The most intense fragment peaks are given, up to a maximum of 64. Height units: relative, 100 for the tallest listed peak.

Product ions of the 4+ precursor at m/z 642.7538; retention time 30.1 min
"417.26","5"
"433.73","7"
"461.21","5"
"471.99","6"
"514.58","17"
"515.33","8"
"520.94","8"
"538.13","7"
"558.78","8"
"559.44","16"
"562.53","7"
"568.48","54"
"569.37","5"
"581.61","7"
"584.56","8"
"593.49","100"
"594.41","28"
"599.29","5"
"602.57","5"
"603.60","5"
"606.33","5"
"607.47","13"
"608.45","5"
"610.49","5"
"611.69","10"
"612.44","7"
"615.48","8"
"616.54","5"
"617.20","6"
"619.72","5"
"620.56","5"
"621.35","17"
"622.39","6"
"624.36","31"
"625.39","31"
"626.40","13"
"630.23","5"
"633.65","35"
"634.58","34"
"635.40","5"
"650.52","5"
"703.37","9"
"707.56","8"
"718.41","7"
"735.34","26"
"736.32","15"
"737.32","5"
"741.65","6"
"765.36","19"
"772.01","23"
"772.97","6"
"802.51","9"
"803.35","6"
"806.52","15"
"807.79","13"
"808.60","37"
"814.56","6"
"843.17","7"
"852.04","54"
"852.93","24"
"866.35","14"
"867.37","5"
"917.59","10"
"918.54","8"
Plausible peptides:
* KC(cam)YGDGHIHETDEC(cam)MNC(cam)NAEK - 99%
Chemical formula: C101H154N32O39S4; Calculated monoisotopic mass: 2566.9934 Da; Error: -2.8 ppm; Explained intensity: 30%; Bond coverage: 7 of 20; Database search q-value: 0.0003; Precursor neutral mass: 2566.986 Da; Order taken from the database: K1-D5, G6-D12, N18-K21
Matched peaks: 461.21 -> y4 | 568.48 -> b14^3 | 621.35 -> y5 | 622.39 -> y5 M+1 | 624.36 -> b5 | 707.56 -> b12^2 | 735.34 -> y6 | 736.32 -> y6 M+1 | 772.01 -> b13^2 | 852.04 -> b14^2 | 866.35 -> y7 | 867.37 -> y7 M+1 | 917.59 -> b15^2

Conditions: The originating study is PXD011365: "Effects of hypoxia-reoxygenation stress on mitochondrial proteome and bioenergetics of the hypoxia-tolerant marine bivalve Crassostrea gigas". Sample: Magallana gigas. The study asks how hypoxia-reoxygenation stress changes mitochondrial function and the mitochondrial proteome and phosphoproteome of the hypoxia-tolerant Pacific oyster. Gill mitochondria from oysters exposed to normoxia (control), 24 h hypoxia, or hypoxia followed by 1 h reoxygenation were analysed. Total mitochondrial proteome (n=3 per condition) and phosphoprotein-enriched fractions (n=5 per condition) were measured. Recorded for this sample: material: gill mitochondria; extract: phosphoprotein-enriched mitochondrial proteins. The peptides result from digestion with trypsin. The fragmentation method was CID. The fragment scans are low resolution (about ±0.5 m/z).